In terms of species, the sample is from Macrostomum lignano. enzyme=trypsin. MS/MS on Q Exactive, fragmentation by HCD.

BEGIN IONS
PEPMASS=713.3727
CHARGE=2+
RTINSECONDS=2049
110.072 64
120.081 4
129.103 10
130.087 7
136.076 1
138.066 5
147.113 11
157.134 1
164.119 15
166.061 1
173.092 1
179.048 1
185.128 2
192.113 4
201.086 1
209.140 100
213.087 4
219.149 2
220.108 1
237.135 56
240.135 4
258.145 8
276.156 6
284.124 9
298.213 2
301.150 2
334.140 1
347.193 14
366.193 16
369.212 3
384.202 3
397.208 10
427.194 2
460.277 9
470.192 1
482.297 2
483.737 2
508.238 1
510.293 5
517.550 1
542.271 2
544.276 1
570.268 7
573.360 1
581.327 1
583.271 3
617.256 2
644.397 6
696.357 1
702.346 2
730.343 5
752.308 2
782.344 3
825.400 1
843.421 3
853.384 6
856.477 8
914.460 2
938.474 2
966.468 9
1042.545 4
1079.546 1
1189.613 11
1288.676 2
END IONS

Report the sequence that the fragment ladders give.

Charge 2+ and m/z 713.3727 put the neutral mass of the precursor at 1424.731 Da.

From a start of water plus a proton (19.018), the y ions read from the C-terminal end:
y1 147.113: +128.095 = K
y2 276.156: +129.043 = E
y3 347.193: +71.037 = A
y4 460.277: +113.084 = L/I
y5 573.360: +113.083 = L/I
y6 644.397: +71.037 = A
y8 856.477: +212.080 = a gap consistent with D + P
y 1042.545: +186.068 = a gap consistent with W, or A + D, or E + G
y 1189.613: +147.068 = F
y 1288.676: +99.063 = V
Last y -> MH+ (whole peptide): 137.06 = H

b ions in order from the N-terminus, measured from a proton (1.007):
b2 237.135: +236.128 = a gap consistent with H + V
b3 384.202: +147.067 = F
b 570.268: +186.066 = a gap consistent with W, or A + D, or E + G
b 782.344: +212.076 = a gap consistent with D + P
b 853.384: +71.040 = A
b 966.468: +113.084 = L/I
b 1079.546: +113.078 = L/I
From the last b ion up to MH+ less water: 328.18 = a gap (residues unknown)

Together the steps give HVF(186.066 Da)(212.076 Da)ALLAEK, with each open stretch written as its mass. Leu and Ile weigh the same, so both are written L.

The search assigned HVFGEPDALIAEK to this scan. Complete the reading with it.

186.066 = GE (calculated 186.064)
212.076 = PD (calculated 212.080)
Its calculated mass is 1424.730 Da, and the precursor gives 1424.731.

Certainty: 99%
Identified fragments: 147.113: y1, 276.156: y2, 347.193: y3, 460.277: y4, 573.360: y5, 644.397: y6, 856.477: y8, 1042.545: y10, 1189.613: y11, 1288.676: y12, 237.135: b2, 384.202: b3, 570.268: b5, 782.344: b7, 853.384: b8, 427.194: b8++, 966.468: b9, 483.737: b9++, 1079.546: b10, 129.103: y1-H2O, 130.087: y1-NH3, 258.145: y2-H2O, 366.193: b3-H2O, 209.140: a2, 542.271: a5, 938.474: a9, 157.134: int(AL-CO), 173.092: int(AE-CO), 185.128: int(AL), 201.086: int(AE), 213.087: int(PD), 284.124: int(GEP), 298.213: int(ALI), 334.140: int(FGE), 397.208: int(PDAL), 510.293: int(PDALI), 581.327: int(PDALIA), 110.072: imm(H), 120.081: imm(F)